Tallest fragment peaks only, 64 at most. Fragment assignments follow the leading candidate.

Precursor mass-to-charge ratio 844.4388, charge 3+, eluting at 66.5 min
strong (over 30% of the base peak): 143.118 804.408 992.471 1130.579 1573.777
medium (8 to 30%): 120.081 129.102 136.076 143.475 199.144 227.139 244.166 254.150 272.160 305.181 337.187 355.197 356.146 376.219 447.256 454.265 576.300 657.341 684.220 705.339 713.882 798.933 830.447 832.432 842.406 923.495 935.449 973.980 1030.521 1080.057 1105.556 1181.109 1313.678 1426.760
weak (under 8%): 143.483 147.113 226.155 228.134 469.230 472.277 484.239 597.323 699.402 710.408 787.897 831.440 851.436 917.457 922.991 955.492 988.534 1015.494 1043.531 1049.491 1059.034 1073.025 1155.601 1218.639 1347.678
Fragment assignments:
147.113 y1 +K
305.181 y3 +GT
376.219 y4 +A
447.256 y5 +A
576.300 y6 +E
705.339 y7 +E
804.408 y8 +V
935.449 y9 +M
992.471 y10 +G
1105.556 y11 +L
1218.639 y12 +I
1347.678 y13 +E
1573.777 y15 +PE
851.436 y16^2 +K
973.980 y18^2 +NM
1030.521 y19^2 +L
1080.057 y20^2 +V
1130.579 y21^2 +T
1181.109 y22^2 +T
272.160 b2 +[Carbamidomethyl]-IT
472.277 b4 +TV
699.402 b6 +LN
830.447 b7 +M
1313.678 b11
657.341 b11^2
1426.760 b12 +I
713.882 b12^2
798.933 b14^2 +LG
129.102 y1-18
254.150 b2-18
355.197 b3-18
454.265 b4-18
143.118 a1
244.166 a2
226.155 internal-KP
228.134 internal-LN
356.146 internal-PEE
469.230 internal-PEEI
484.239 internal-KPEE
Peptide matches:
1. [Carbamidomethyl]-ITTVLNMKPEEILGMVEEAAGTK - 80%
Observed mass: 2530.295 Da

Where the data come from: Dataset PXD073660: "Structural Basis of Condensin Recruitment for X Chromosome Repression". In terms of species, the sample is from Caenorhabditis elegans. Recombinant proteins cross-linked with 0.5 mM BS3, cross-linked bands excised from SDS-PAGE, in-gel trypsin digest; Vanquish Neo with 50 cm µPAC Neo column, 60 min gradient; Orbitrap Ascend DDA, stepped HCD. Proteolysis was carried out with trypsin. Note that the instrument was Orbitrap Ascend.